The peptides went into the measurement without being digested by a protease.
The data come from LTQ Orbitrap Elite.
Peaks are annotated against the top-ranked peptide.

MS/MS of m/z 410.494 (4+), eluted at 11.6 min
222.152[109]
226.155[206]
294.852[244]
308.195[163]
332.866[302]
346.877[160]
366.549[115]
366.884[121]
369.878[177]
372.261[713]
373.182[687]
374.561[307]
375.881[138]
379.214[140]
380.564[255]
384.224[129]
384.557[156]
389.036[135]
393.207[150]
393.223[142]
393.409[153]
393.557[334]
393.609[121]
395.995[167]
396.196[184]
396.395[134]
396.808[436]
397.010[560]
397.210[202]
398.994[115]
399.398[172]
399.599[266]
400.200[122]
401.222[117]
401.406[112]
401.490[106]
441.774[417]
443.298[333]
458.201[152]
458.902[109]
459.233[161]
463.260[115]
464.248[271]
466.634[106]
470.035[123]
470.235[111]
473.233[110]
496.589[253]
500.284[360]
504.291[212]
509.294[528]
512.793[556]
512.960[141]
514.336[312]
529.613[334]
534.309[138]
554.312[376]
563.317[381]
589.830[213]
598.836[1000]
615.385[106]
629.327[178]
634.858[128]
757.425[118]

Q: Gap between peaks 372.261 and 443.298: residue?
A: The difference is 71.037, which corresponds to alanine (A), residue mass 71.037.

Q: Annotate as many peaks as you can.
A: 372.261 is y3 +PKK, 443.298 is y4 +A, 222.152 is y4^2+, 514.336 is y5 +A, 615.385 is y6 +T, 308.195 is y6^2+, 441.774 is y9^2+ +PAV, 294.852 is y9^3+, 380.564 is y11^3+ +EK, 634.858 is y12^2+ +E, 509.294 is y14^3+ +TR, 500.284 is b4, 629.327 is b5 +E, 757.425 is b6 +K, 379.214 is b6^2+, 463.260 is b8^2+ +PA, 512.793 is b9^2+ +V, 563.317 is b10^2+ +T, 375.881 is b10^3+, 598.836 is b11^2+ +A, 554.312 is b10-H2O^2+, 589.830 is b11-H2O^2+, 226.155 is internal KP

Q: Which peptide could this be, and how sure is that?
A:
#1 ITREEKPAVTAAPKK | 99%

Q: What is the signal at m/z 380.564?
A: The signal at m/z 380.564 corresponds to y11^3+, namely the last 11 residues (EKPAVTAAPKK), charge 3+.

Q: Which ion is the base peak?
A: The ion b11^2+ gives the peak at m/z 598.836; it corresponds to the first 11 residues (ITREEKPAVTA), charge 2+.